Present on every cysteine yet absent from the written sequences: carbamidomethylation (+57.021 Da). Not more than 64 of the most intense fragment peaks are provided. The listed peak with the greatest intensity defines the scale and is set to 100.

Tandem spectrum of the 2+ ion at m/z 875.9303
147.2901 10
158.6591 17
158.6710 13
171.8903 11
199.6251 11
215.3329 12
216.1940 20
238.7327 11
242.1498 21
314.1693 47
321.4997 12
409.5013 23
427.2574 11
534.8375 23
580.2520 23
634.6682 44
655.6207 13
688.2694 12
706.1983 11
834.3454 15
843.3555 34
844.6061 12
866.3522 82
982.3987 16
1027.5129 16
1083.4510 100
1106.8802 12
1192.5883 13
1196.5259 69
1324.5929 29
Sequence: ELALMEQEMMERLK
Conf.: about even, 60%
Identified fragments:
147.2901 10 ?
158.6591 17 ?
158.6710 13 ?
171.8903 11 ?
199.6251 11 ?
215.3329 12 ?
216.1940 20 ?
238.7327 11 ?
242.1498 21 ?
314.1693 47 b3+
321.4997 12 ?
409.5013 23 ?
427.2574 11 b4+
534.8375 23 ?
580.2520 23 ?
634.6682 44 ?
655.6207 13 ?
688.2694 12 ?
706.1983 11 ?
834.3454 15 ?
843.3555 34 ?
844.6061 12 ?
866.3522 82 ?
982.3987 16 ?
1027.5129 16 ?
1083.4510 100 ?
1106.8802 12 ?
1192.5883 13 ?
1196.5259 69 ?
1324.5929 29 y10+

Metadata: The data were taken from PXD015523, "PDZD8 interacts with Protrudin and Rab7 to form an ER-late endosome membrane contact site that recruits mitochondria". Source species: Homo sapiens. Conditions of this sample: strain: HCT116; material: cells; treatment: DSP crosslinking; extract: immunoprecipitation, on-bead tryptic digest. Digestion protease: trypsin. Measurements were performed with Q Exactive Plus as the instrument. Charge deconvolution was applied to those fragments whose charge was readable.